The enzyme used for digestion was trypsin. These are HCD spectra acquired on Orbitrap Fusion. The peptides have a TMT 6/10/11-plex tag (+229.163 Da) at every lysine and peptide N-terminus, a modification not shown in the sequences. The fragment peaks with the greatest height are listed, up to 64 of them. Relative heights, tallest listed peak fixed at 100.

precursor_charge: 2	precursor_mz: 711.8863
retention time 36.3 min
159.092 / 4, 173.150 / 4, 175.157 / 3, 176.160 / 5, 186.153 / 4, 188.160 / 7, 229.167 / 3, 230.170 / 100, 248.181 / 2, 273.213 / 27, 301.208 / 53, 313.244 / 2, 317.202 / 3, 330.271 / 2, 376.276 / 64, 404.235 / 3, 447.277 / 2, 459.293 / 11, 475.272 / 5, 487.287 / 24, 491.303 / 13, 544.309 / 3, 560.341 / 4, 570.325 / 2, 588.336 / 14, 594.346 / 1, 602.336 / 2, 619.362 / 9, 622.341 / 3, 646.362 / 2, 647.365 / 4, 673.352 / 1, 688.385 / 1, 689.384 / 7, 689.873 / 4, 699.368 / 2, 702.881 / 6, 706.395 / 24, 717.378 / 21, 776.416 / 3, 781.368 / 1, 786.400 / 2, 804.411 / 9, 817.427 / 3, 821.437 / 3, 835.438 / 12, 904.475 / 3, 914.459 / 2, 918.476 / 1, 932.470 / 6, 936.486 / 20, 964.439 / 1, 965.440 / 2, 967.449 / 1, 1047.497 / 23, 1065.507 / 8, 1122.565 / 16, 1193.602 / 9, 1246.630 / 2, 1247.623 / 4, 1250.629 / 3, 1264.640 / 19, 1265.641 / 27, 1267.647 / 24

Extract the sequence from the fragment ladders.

Precursor record: m/z 711.8863 | charge 2+ | neutral mass 1421.758 Da.

The y ions, taken from the C-terminus, build up from water plus a proton (19.018):
y1 376.276: +357.258 = K(+229.16)
y2 491.303: +115.027 = D
y3 619.362: +128.059 = Q
y4 706.395: +87.033 = S
y5 835.438: +129.043 = E
y6 936.486: +101.048 = T
y7 1122.565: +186.079 = W
Gap from the last y ion to MH+: 300.20 = A with the terminal +229.16

b ladder, starting at 1.007 for a proton, read from the N-terminus:
b1 301.208: +300.201 = A with the terminal +229.16
b2 487.287: +186.079 = W
b3 588.336: +101.049 = T
b4 717.378: +129.042 = E
b5 804.411: +87.033 = S
b6 932.470: +128.059 = Q
b7 1047.497: +115.027 = D
The last b ion falls 357.26 short of MH+ minus water, which corresponds to K(+229.16)

Spectrum assigned to AWTESQDK (calc. 1421.756 Da).

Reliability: 99%
Identified fragments: y1+ at 376.276, y2+ at 491.303, y3+ at 619.362, y4+ at 706.395, y5+ at 835.438, y6+ at 936.486, y7+ at 1122.565, b1+ at 301.208, b2+ at 487.287, b3+ at 588.336, b4+ at 717.378, b5+ at 804.411, b6+ at 932.470, b7+ at 1047.497, y3-NH3+ at 602.336, y4-H2O+ at 688.385, y5-H2O+ at 817.427, y6-H2O+ at 918.476, b3-H2O+ at 570.325, b4-H2O+ at 699.368, b5-H2O+ at 786.400, b6-H2O+ at 914.459, a1+ at 273.213, a2+ at 459.293, a3+ at 560.341, a4+ at 689.384, a5+ at 776.416, a6+ at 904.475, p-H2O++ at 702.881, immonium W at 159.092, cleaved tag at 230.170